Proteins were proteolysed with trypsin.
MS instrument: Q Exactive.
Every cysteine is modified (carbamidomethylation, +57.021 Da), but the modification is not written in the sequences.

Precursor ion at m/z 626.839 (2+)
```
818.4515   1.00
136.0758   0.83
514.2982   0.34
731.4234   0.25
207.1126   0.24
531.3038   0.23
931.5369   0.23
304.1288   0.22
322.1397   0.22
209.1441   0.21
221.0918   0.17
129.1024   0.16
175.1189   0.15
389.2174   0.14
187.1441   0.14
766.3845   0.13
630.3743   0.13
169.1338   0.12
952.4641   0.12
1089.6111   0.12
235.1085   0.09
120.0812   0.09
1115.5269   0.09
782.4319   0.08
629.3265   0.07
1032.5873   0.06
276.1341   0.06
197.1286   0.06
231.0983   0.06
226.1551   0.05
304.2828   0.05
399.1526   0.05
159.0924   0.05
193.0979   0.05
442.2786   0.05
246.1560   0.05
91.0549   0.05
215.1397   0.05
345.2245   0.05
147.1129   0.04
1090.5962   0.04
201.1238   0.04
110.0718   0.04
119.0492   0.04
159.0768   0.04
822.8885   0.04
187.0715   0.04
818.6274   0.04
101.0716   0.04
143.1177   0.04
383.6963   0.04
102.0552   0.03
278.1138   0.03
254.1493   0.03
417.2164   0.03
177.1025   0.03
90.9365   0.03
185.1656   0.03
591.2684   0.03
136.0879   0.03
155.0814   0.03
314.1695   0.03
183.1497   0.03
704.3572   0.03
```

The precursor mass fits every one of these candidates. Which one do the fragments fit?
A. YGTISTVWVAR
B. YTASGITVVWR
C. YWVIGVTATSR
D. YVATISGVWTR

A, peptide YGTISTVWVAR. Counting the matched b and y ions gives 12 for A, 2 for B, 2 for C and 3 for D.

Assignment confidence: secure, 99%
Peak identities:
  818.4515 y7
  136.0758 immonium Y
  731.4234 y6
  531.3038 y4
  931.5369 y8
  304.1288 b3-H2O
  322.1397 b3
  221.0918 b2
  175.1189 y1
  187.1441 TI-CO internal
  630.3743 y5
  1089.6111 y10
  1032.5873 y9
  197.1286 TI-H2O internal
  159.0924 immonium W
  193.0979 a2
  246.1560 y2
  215.1397 TI internal
  345.2245 y3
  201.1238 IS internal
  159.0768 GT internal
  417.2164 b4-H2O
  704.3572 b7-H2O
Probable second peptide in the scan: YAGETEIYWHDPIER (3+, m/z 626.96): b2 235.1085, y4 514.2982, y5 629.3265, y6 766.3845, y7 952.4641, y8 1115.5269